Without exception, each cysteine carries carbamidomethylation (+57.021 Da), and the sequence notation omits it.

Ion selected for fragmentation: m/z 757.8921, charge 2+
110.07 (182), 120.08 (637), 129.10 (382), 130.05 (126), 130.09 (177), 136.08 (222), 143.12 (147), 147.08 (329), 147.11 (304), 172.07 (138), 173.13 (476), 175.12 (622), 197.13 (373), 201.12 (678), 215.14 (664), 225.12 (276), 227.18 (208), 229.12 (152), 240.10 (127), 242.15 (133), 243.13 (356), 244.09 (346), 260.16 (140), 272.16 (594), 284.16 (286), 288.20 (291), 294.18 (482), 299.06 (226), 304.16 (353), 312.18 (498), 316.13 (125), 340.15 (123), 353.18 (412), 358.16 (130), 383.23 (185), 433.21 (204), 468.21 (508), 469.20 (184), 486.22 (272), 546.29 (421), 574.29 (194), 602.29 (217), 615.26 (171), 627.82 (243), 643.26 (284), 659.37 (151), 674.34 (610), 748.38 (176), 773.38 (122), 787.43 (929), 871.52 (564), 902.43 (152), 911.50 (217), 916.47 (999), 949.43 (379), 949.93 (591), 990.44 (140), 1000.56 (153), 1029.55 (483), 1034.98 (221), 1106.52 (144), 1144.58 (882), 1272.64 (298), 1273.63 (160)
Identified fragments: y1 = 175.12 | y2 = 304.16 | y3 = 433.21 | y4 = 546.29 | y5 = 674.34 | y6 = 787.43 | y7 = 916.47 | y8 = 1029.55 | y9 = 1144.58 | y10 = 1272.64 | b2 = 243.13 | b4 = 486.22 | y10-H2O 2+ = 627.82 | b2-H2O = 225.12 | b3-H2O = 353.18 | b4-H2O = 468.21 | a2 = 215.14 | internal DL-CO = 201.12 | internal DL = 229.12 | internal LQ = 242.15 | internal QD = 244.09 | internal DLE-H2O = 340.15 | internal DLE = 358.16
Suggested sequence: ELQDLELQLEER
Chance of being right: 99%
PTMs: none | Elemental formula: C64H107N17O25 | Mass error: +4.8 ppm | Explained intensity: 48% | Cleavages seen: 10 of 11 | Protein match: Protein ITPRID2 (ITPRID2, P28290) | Location: 1014-1025 | Order taken from the database: E1-L2

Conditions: The sample was obtained from Homo sapiens. Ion dissociation was performed by HCD.